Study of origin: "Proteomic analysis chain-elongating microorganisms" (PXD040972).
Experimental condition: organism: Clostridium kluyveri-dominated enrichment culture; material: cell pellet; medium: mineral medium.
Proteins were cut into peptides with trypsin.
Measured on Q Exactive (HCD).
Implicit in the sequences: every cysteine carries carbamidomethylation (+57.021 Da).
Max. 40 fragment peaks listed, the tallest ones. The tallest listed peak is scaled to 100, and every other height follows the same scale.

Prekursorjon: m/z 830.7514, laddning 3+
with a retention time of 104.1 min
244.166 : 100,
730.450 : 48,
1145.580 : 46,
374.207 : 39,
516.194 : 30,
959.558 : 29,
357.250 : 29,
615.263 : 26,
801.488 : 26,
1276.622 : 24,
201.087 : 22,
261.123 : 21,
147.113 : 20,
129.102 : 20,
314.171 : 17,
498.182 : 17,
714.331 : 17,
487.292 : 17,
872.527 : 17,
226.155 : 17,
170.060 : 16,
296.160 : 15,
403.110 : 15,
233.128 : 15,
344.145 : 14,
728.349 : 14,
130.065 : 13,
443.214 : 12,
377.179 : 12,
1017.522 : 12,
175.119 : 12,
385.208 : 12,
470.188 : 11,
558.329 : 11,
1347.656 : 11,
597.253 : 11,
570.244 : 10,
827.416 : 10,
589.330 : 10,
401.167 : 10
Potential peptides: {"IGDDDIVVVGGTENM(ox)SAAPYLLPK": "80%", "IGDDDVIVVGGTENM(ox)SAAPYLLPK": "10%"}
The order of two neighbouring residues is in doubt.
Observed mass: 2489.232 Da
Ions assigned (top candidate): 147.11 is y1; 244.17 is y2; 357.25 is y3; 730.45 is y6; 801.49 is y7; 872.53 is y8; 959.56 is y9; 401.17 is b4; 516.19 is b5; 728.35 is b7; 827.42 is b8; 129.10 is y1-H2O; 226.16 is y2-H2O; 498.18 is b5-H2O; 233.13 is int(PY-CO); 261.12 is int(PY); 344.15 is int(DDI); 374.21 is int(PYL); 403.11 is int(GDDD); 443.21 is int(DDIV); 487.29 is int(PYLL)
Probably mixed in: EALAMGADEAILVSDR, charge 2, m/z 830.91; its peaks: 175.12 is y1; 201.09 is b2; 314.17 is b3; 377.18 is y3; 385.21 is b4; 589.33 is y5; 1017.52 is y9; 1145.58 is y11; 1276.62 is y12; 1347.66 is y13